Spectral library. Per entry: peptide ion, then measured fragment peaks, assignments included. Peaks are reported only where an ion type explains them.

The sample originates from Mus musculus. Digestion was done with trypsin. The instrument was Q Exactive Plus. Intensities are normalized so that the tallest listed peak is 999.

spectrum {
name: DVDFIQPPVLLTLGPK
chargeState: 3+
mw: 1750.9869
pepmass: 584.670
mass|INTENSITY|label
129.102|49|y1-H2O
169.133|135|int(PV-CO)
187.107|999|a2
197.128|32|int(PV)
215.102|238|b2
235.107|235|int(DF-CO)
242.150|97|int(IQ)
244.165|104|y2
263.102|411|int(DF)
294.181|55|int(PPV)
301.186|121|y3
310.210|28|int(PVL)
330.129|332|b3
376.186|47|int(DFI)
414.270|56|y4
423.297|27|int(PVLL)
449.200|52|a4
469.310|98|y9++
477.198|175|b4
515.317|116|y5
517.832|562|y10++
572.853|41|y11-H2O++
590.284|29|b5
628.402|186|y6
741.482|335|y7
840.556|103|y8
937.604|427|y9
1034.655|587|y10
1145.700|42|y11-NH3
1162.729|27|y11
}
Chance of being right: 0.99

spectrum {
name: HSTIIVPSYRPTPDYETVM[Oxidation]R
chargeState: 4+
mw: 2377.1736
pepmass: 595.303
mass|INTENSITY|label
175.119|292|y1
225.098|210|b2
322.154|118|y2
326.145|103|b3
421.220|336|y3
439.230|432|b4
458.272|288|y4-CH4SO
522.270|266|y4
524.318|129|a5
534.301|132|b5-H2O
552.314|751|b5
587.310|151|y5-CH4SO
750.382|140|y6-CH4SO
783.884|140|y13-CH4SO++
815.883|165|y13++
832.407|999|y14-CH4SO++
864.406|401|y14++
}
Chance of being right: 0.99